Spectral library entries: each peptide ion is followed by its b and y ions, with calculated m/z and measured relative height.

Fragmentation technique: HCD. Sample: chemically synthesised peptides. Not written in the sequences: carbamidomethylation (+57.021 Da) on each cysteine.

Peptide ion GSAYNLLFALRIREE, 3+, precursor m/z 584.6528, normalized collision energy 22
145.06	14	b2
216.10	5	b3
379.16	6	b4
408.24	2	y6^2+
443.76	6	y7^2+
493.20	2	b5
517.29	19	y8^2+
573.84	48	y9^2+
606.29	2	b6
630.38	31	y10^2+
687.40	100	y11^2+
768.93	94	y12^2+
804.45	64	y13^2+

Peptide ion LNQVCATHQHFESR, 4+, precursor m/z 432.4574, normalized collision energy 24
175.12	2	y1
228.13	22	b2
262.15	16	y2
269.63	5	y4^2+
314.15	2	y7^3+
338.16	4	y5^2+
347.83	1	y8^3+
356.19	5	b3
371.51	5	y9^3+
391.19	9	y3
402.19	4	y6^2+
424.86	38	y10^3+
457.88	17	y11^3+
470.72	18	y7^2+
489.23	5	b12^3+
500.57	10	y12^3+
518.24	1	b13^3+
521.25	18	y8^2+
538.26	14	y4
538.58	26	y13^3+
556.77	40	y9^2+
636.78	100	y10^2+
675.32	11	y5
686.31	58	y11^2+
733.34	4	b12^2+
750.34	2	y12^2+
803.38	8	y6
940.44	1	y7

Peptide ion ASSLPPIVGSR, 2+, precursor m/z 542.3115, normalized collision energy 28
159.08	3	b2
246.11	6	b3
314.69	2	y6^2+
319.17	2	y3
359.19	5	b4
363.22	74	y7^2+
418.24	2	y4
419.76	2	y8^2+
628.38	13	y6
725.43	100	y7
838.51	3	y8
925.55	5	y9

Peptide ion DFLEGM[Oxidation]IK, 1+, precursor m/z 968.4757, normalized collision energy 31
147.11	6	y1
260.20	19	y2
263.10	25	b2
376.19	31	b3
407.23	23	y3
464.25	100	y4
505.23	23	b4
562.25	46	b5
593.30	44	y5
706.38	31	y6
709.29	62	b6
822.37	22	b7
853.45	44	y7